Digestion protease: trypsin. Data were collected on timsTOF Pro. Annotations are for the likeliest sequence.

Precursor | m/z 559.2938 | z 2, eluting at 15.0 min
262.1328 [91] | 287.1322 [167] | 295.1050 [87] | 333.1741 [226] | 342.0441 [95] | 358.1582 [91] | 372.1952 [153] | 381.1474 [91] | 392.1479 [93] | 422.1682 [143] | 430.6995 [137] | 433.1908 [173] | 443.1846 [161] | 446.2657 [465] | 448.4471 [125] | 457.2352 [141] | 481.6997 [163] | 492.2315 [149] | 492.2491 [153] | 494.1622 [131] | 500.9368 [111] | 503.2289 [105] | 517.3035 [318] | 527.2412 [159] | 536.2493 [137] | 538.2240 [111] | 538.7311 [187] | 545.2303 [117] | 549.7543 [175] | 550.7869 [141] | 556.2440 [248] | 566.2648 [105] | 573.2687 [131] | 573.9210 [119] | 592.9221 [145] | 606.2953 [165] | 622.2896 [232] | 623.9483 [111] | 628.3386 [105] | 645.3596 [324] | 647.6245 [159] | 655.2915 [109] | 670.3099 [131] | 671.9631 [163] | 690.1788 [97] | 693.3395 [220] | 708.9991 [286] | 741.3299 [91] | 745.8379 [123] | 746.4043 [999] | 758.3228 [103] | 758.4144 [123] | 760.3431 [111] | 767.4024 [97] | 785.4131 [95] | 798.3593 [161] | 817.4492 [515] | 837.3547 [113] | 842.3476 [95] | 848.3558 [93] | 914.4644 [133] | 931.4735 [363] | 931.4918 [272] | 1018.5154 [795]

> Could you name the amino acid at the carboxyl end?
The residue is lysine (K).

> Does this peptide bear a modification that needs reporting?
Yes. Modification entry: deamidation on Q9.

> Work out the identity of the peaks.
333.1741 y3
372.1952 b4
446.2657 y4
457.2352 y9-18^2+
517.3035 y5
550.7869 prec-17^2+
628.3386 y6-17
645.3596 y6
746.4043 y7
767.4024 b8-18
785.4131 b8
817.4492 y8
914.4644 b9
931.4918 y9
1018.5154 y10

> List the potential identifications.
VSNATQAIQ(+0.98)GK (0.90)

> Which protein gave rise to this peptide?
TonB-linked outer membrane protein, SusC/RagA family (SAMN05444388_10450, A0A1M5M556), residues 133 to 143.

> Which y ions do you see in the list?
y3, y4, y5, y6, y7, y8, y9 and y10.

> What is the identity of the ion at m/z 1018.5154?
m/z 1018.5154 is assigned as y10, that is, the last 10 residues (SNATQAIQGK), charge 1+.

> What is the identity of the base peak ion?
The signal at m/z 746.4043 corresponds to y7, namely the last 7 residues (TQAIQGK), charge 1+.